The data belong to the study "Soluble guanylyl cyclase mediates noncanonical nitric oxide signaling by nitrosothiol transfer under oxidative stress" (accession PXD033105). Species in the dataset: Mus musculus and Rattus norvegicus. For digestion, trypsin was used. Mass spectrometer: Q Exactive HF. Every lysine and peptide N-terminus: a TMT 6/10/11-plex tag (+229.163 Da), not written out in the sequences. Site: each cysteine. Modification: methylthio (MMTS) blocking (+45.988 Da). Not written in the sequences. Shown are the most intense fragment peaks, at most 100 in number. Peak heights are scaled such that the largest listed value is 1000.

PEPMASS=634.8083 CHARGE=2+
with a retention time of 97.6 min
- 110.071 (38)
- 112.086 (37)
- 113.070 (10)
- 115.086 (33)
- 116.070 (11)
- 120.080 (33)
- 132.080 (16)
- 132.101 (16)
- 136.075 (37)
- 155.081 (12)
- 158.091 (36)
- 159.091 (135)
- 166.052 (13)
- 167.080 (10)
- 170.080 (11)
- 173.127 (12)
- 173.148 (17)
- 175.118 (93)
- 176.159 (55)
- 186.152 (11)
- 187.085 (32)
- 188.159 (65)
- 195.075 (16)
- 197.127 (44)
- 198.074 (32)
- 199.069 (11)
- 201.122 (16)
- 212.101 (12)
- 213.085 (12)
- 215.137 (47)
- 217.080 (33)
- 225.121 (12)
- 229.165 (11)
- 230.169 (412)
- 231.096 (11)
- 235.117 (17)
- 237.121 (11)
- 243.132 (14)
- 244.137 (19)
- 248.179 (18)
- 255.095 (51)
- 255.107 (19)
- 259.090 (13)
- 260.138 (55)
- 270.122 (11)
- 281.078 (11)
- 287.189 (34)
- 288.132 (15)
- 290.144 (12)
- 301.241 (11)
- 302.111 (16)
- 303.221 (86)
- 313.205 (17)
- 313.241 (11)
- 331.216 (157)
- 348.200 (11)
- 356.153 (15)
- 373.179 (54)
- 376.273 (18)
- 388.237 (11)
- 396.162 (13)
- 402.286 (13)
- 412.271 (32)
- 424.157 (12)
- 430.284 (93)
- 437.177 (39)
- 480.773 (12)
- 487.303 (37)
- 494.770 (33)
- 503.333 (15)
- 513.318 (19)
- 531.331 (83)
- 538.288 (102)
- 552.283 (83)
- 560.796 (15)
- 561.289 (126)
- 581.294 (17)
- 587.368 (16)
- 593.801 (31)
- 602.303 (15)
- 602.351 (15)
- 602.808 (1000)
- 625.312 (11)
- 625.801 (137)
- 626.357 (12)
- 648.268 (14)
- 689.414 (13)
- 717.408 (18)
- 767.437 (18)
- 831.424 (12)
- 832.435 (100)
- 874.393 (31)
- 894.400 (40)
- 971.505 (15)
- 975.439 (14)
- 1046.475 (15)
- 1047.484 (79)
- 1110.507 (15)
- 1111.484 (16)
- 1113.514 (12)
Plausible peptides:
  TVTWDRDM(+15.99) 99%
Modifications: oxidation on M8 | Formula: C51[13C]4H86N13[15N]O18S | Mass error: -3.9 ppm | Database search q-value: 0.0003 | Species: Rattus norvegicus | Precursor neutral mass: 1267.602 Da | Order not shown by the fragments: none
Peak labels:
- y1 +M(+15.99), 166.052
- y2 +D, 281.078
- y3 +R, 437.177
- b1 +T, 331.216
- b2 +V, 430.284
- b3 +T, 531.331
- b4 +W, 717.408
- b5 +D, 832.435
- b6 2+ +R, 494.770
- b7 2+ +D, 552.283
- y2-CH4SO, 217.080
- y3-CH4SO, 373.179
- y7-CH4SO, 874.393
- b2-H2O, 412.271
- b3-H2O, 513.318
- b6-NH3, 971.505
- a1, 303.221
- a2, 402.286
- a3, 503.333
- a4, 689.414
- precursor-CH4SO 2+, 602.808
- precursor-H2O 2+, 625.801
- imm. R-NH3, 112.086
- imm. W, 159.091
- intact tag, 230.169